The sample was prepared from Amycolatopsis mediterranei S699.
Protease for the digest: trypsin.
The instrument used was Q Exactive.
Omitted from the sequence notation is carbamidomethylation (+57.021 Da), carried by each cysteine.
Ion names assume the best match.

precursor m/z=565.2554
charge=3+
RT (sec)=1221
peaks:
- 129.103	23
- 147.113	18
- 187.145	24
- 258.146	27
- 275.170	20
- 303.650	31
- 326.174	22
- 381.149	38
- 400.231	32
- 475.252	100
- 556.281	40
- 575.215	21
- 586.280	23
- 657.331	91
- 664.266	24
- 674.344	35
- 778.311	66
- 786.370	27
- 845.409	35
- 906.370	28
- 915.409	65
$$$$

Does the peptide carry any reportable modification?
No, there is none to report.

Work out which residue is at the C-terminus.
It is lysine (K).

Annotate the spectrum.
m/z 147.113: y1
m/z 275.170: y2
m/z 475.252: y4
m/z 674.344: y6
m/z 845.409: y8
m/z 381.149: b3
m/z 664.266: b6
m/z 778.311: b7
m/z 906.370: b9
m/z 129.103: y1-H2O
m/z 258.146: y2-NH3
m/z 586.280: y5-NH3
m/z 575.215: b5-H2O

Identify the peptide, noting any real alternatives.
ENHPDANAGNAQAEQK
Certainty: secure

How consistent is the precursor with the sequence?
The error is -0.5 ppm relative to the theoretical m/z of 565.2557.

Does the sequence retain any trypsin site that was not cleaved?
None.

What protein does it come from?
Chaperone protein DnaJ (dnaJ, A0A9R0UGG9), residues 36 to 51.

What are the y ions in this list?
y1, y2, y4, y6 and y8.